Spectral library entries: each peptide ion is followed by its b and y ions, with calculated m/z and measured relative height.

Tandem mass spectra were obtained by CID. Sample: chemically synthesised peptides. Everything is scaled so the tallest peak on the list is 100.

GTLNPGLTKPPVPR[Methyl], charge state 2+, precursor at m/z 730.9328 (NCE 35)
272.160	1	b3
286.187	5	y2
386.203	3	b4
404.756	1	y7^2
461.298	3	y8^2
482.309	6	y4
483.256	5	b5
489.808	2	y9^2
490.282	2	b10^2
538.809	68	b11^2
540.278	3	b6
579.361	100	y5
588.343	1	b12^2
595.356	19	y11^2
636.869	5	b13^2
651.898	11	y12^2
653.362	19	b7
702.422	30	y13^2
707.456	23	y6
754.409	11	b8
808.504	33	y7
882.504	8	b9
921.588	6	y8
978.609	7	y9
979.557	1	b10
1075.662	41	y10
1076.610	9	b11
1175.678	5	b12
1189.705	2	y11
1272.731	2	b13

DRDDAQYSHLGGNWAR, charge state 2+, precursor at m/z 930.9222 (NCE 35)
387.162	8	b3
502.189	16	b4
573.226	1	b5
603.300	3	y5
660.321	7	y6
680.331	1	y12^2
701.285	2	b6
715.308	3	b13^2
773.405	4	y7
795.358	1	y14^2
808.348	2	b14^2
843.866	4	b15^2
864.348	15	b7
873.409	100	y15^2
910.464	5	y8
951.380	2	b8
997.496	6	y9
1088.439	3	b9
1160.560	5	y10
1201.523	3	b10
1258.545	1	b11
1288.618	3	y11
1359.655	32	y12
1429.609	1	b13
1474.682	9	y13
1589.709	3	y14
1686.725	4	b15

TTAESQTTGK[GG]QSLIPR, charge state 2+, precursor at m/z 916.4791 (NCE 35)
272.172	54	y2
385.256	44	y3
403.182	3	b4
490.214	1	b5
498.340	13	y4
557.322	2	y9^2
560.267	2	b10^2
585.372	44	y5
607.846	3	y10^2
618.273	8	b6
624.297	3	b11^2
667.813	3	b12^2
671.875	1	y11^2
713.430	48	y6
715.392	21	y12^2
719.321	8	b7
724.355	2	b13^2
779.913	11	y13^2
780.897	5	b14^2
815.431	20	y14^2
820.368	7	b8
829.423	2	b15^2
865.955	4	y15^2
877.390	10	b9
955.568	12	y7
1012.590	52	y8
1113.637	35	y9
1119.528	14	b10
1214.685	37	y10
1247.586	14	b11
1334.618	4	b12
1342.744	9	y11
1429.776	18	y12
1447.702	34	b13
1560.786	100	b14
1657.839	2	b15

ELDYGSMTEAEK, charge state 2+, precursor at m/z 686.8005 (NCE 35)
243.134	3	b2
276.155	3	y2
347.193	8	y3
358.161	5	b3
476.235	14	y4
508.224	12	y9^2
521.224	4	b4
565.737	9	y10^2
577.283	28	y5
578.246	9	b5
622.279	1	y11^2
665.278	4	b6
708.323	27	y6
795.355	28	y7
796.318	11	b7
852.377	100	y8
897.366	2	b8
1015.440	23	y9
1026.408	2	b9
1097.446	1	b10
1130.467	25	y10
1226.488	3	b11

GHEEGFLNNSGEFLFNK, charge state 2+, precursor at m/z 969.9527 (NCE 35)
324.130	7	b3
408.224	22	y3
442.698	3	b8^2
453.173	10	b4
471.240	3	y8^2
510.194	12	b5
521.308	20	y4
571.747	5	b11^2
585.283	3	y10^2
636.268	5	b12^2
641.825	3	y11^2
657.263	37	b6
668.377	25	y5
709.802	3	b13^2
715.359	3	y12^2
743.870	20	y13^2
766.344	12	b14^2
770.347	58	b7
797.419	7	y6
808.391	5	y14^2
839.878	14	b15^2
854.441	25	y7
872.912	8	y15^2
884.390	29	b8
896.900	15	b16^2
941.473	100	y8
998.433	15	b9
1055.516	25	y9
1085.465	15	b10
1142.486	3	b11
1169.559	69	y10
1271.529	36	b12
1282.643	41	y11
1418.597	29	b13
1429.711	24	y12
1486.733	41	y13
1531.681	39	b14
1615.775	32	y14
1678.750	24	b15
1744.818	25	y15
1792.792	3	b16

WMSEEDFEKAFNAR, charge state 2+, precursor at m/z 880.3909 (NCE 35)
318.127	5	b2
360.199	9	y3
405.159	3	b3
418.225	2	y7^2
491.759	4	y8^2
507.267	26	y4
534.202	3	b4
549.272	6	y9^2
578.305	47	y5
591.742	3	b9^2
613.794	7	y10^2
627.261	5	b10^2
663.244	4	b5
678.315	5	y11^2
700.795	4	b11^2
706.399	40	y6
721.831	100	y12^2
757.816	6	b12^2
778.271	18	b6
787.351	38	y13^2
793.335	11	b13^2
835.442	39	y7
925.340	5	b7
982.510	33	y8
1054.382	9	b8
1097.537	33	y9
1182.477	8	b9
1226.580	18	y10
1253.514	12	b10
1355.623	7	y11
1400.583	6	b11
1442.655	21	y12
1514.626	3	b12
1585.663	3	b13

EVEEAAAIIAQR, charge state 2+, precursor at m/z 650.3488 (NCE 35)
229.118	2	b2
303.178	19	y2
358.161	3	b3
374.215	60	y3
471.772	2	y9^2
487.299	100	y4
536.293	6	y10^2
558.241	12	b5
585.828	2	y11^2
600.383	49	y5
629.278	21	b6
671.420	49	y6
700.315	25	b7
742.457	43	y7
813.494	57	y8
926.483	31	b9
942.537	7	y9
997.520	13	b10
1071.579	8	y10
1125.579	3	b11

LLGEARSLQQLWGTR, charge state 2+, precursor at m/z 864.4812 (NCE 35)
333.188	6	y3
484.277	3	b5
519.267	12	y4
548.809	2	b10^2
605.351	6	b11^2
622.847	3	y10^2
632.352	8	y5
640.378	11	b6
658.365	100	y11^2
698.391	6	b12^2
726.902	5	b13^2
727.410	6	b7
751.397	6	y13^2
760.410	8	y6
777.425	3	b14^2
807.939	9	y14^2
840.494	6	b8
888.469	9	y7
968.552	9	b9
1001.553	9	y8
1088.585	26	y9
1096.611	9	b10
1209.695	15	b11
1395.774	12	b12
1553.844	8	b14

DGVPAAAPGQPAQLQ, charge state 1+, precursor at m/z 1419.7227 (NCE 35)
556.309	17	y5
582.288	2	b7
684.367	1	y6
838.442	100	y8
864.421	15	b10
909.479	25	y9
980.516	10	y10
1032.511	4	b12
1148.606	72	y12
1160.569	11	b13
1247.674	3	y13
1273.654	38	b14
1304.696	3	y14

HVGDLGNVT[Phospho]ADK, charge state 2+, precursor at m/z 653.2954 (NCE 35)
237.135	73	b2
262.140	9	y2
294.156	4	b3
333.177	24	y3
364.155	2	y6^2
392.665	1	y7^2
396.704	1	b8^2
409.183	43	b4
449.208	7	y8^2
487.211	4	b9^2
506.721	2	y9^2
514.191	9	y4
522.267	24	b5
522.729	5	b10^2
579.289	8	b6
580.243	6	b11^2
584.766	11	y11^2
613.259	24	y5
693.331	10	b7
727.302	5	y6
784.324	19	y7
792.400	26	b8
897.408	35	y8
973.414	2	b9
1012.435	5	y9
1044.451	9	b10
1069.456	100	y10
1159.478	15	b11
1168.525	14	y11

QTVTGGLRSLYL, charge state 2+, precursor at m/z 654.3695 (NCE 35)
230.114	7	b2
295.165	55	y2
329.182	7	b3
408.249	5	y3
430.230	7	b4
487.251	5	b5
490.282	14	y9^2
495.281	11	y4
507.291	18	b10^2
539.816	32	y10^2
544.273	4	b6
588.822	100	b11^2
590.340	12	y11^2
764.466	9	y6
813.458	18	b8
821.488	20	y7
878.509	36	y8
900.490	7	b9
979.557	57	y9
1013.574	75	b10
1078.625	25	y10
1176.637	4	b11

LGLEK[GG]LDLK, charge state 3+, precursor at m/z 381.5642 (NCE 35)
147.113	24	y1
171.113	12	b2
244.658	5	y4^2
260.197	49	y2
284.197	4	b3
328.192	9	b5^2
365.727	23	y5^2
375.224	25	y3
384.734	1	b6^2
413.239	16	b4
430.248	11	y6^2
442.248	55	b7^2
486.790	48	y7^2
488.308	23	y4
498.790	5	b8^2
515.301	100	y8^2
655.377	8	b5
730.446	2	y5
768.461	1	b6
859.488	1	y6
883.488	1	b7

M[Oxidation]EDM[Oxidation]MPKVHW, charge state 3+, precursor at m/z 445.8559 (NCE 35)
205.097	27	y1
277.085	7	b2
333.690	20	y5^2
342.156	7	y2
392.112	13	b3
472.728	47	y7^2
497.706	7	b8^2
530.241	100	y8^2
566.235	60	b9^2
594.762	27	y9^2
666.372	7	y5